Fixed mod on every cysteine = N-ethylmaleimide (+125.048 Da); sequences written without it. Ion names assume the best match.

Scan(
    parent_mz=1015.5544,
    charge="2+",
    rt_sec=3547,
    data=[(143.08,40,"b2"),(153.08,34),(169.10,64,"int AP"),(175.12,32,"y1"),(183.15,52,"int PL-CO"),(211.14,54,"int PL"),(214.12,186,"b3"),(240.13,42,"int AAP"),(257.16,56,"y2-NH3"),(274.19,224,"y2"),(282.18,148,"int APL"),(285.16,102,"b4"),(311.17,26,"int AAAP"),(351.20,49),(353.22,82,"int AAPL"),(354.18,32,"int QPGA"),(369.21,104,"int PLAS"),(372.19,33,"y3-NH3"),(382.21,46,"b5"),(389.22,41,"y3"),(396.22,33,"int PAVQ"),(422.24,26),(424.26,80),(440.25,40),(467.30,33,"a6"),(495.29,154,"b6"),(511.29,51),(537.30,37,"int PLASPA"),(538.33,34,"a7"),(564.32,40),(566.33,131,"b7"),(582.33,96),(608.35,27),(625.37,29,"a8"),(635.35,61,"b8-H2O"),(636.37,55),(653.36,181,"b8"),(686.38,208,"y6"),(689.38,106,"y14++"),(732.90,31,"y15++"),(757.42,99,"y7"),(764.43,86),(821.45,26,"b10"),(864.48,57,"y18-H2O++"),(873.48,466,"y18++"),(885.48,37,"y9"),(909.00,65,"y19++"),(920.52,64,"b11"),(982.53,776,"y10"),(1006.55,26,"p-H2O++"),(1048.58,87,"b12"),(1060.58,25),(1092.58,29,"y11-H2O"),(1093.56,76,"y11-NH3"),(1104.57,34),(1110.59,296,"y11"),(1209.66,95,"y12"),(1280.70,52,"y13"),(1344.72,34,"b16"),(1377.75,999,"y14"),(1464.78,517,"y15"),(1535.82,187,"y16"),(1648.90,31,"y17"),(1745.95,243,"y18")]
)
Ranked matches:
- AAAAPLASPAVQPGAAPTVDVR: 99%
Calculated monoisotopic mass: 2029.0956 Da; Mass error: -0.7 ppm

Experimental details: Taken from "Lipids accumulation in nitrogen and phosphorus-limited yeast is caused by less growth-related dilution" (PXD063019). Organisms in this study: Yarrowia lipolytica and Rhodotorula toruloides. Digestion of the proteins employed trypsin. Fragmentation was done with HCD.